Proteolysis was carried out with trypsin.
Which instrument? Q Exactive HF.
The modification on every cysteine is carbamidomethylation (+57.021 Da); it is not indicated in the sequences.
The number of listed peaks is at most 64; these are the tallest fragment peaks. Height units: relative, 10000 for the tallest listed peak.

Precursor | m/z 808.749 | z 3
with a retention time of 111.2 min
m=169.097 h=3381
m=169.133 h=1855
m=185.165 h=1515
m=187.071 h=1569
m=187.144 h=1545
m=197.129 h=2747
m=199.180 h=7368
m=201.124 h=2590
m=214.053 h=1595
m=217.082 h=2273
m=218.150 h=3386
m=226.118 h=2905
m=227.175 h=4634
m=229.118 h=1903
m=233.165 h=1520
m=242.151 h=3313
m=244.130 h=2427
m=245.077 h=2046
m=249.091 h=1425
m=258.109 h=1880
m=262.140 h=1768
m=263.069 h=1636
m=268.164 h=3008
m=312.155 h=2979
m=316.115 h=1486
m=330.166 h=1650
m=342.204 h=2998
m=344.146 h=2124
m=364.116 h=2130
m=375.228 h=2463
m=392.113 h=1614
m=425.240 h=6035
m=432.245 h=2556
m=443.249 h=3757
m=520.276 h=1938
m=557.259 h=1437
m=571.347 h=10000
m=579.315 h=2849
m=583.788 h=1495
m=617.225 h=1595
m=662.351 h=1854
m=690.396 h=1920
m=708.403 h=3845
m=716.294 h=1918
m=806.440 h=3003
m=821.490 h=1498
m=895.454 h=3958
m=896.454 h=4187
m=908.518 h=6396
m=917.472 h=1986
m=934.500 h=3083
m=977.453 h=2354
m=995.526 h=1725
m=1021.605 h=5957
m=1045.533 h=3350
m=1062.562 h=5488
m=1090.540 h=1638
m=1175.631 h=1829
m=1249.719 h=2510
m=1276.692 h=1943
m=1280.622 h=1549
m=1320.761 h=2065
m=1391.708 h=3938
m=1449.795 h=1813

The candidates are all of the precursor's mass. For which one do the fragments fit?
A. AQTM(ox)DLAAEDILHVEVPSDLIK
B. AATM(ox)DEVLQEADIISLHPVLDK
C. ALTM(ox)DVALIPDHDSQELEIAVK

B, peptide AATM(ox)DEVLQEADIISLHPVLDK.

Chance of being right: 99%
Fragment assignments:
  571.347 y(5)
  908.518 y(8)
  425.240 int PVLD
  1021.605 y(9)
  708.403 y(6)
  342.204 int EVL
  226.118 b(3)-H2O
  1249.719 y(11)
  375.228 y(3)
  244.130 b(3)
  364.116 int TM(ox)D
  344.146 int DEV
  1320.761 y(12)
  690.396 y(6)-H2O
  716.294 b(7)-H2O
  1449.795 y(13)
  262.140 y(2)
  392.113 int M(ox)DE
  617.225 b(6)-H2O
  821.490 y(7)
  316.115 int EAD